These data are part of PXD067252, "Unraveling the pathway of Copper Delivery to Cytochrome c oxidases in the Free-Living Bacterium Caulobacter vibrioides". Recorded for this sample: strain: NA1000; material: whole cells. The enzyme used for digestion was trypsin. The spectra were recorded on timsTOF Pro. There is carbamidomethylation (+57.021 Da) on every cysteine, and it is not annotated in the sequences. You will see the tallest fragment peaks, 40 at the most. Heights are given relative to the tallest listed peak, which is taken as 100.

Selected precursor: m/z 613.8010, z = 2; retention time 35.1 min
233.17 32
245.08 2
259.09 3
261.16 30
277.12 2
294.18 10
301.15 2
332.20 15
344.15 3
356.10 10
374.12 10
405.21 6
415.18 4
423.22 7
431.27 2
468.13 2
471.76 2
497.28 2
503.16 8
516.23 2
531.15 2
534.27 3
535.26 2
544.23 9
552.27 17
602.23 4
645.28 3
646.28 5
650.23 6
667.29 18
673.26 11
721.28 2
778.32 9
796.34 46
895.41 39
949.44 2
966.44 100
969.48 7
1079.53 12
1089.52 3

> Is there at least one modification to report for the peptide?
None.

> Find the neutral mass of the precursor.
A neutral mass of 1225.587 Da follows from (m/z − 1.00728) × 2.

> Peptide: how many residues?
A total of 10 residues.

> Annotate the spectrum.
233.17 a2+, 245.08 ED internal, 259.09 EE internal, 261.16 b2+, 277.12 EF internal, 294.18 y2+, 332.20 b3+, 344.15 VED internal, 374.12 EDE internal, 405.21 y3-H2O+, 415.18 AVED internal, 423.22 y3+, 503.16 EDEE internal, 552.27 y4+, 667.29 y5+, 778.32 y6-H2O+, 796.34 y6+, 895.41 y7+, 966.44 y8+, 1079.53 y9+

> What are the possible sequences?
FLAVEDEEFK (near certain, 99%)

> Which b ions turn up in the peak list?
b2 and b3.

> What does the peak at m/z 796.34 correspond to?
m/z: 796.34 | Ion: y6+ | Description: the last 6 residues (EDEEFK), charge 1+

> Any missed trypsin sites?
None.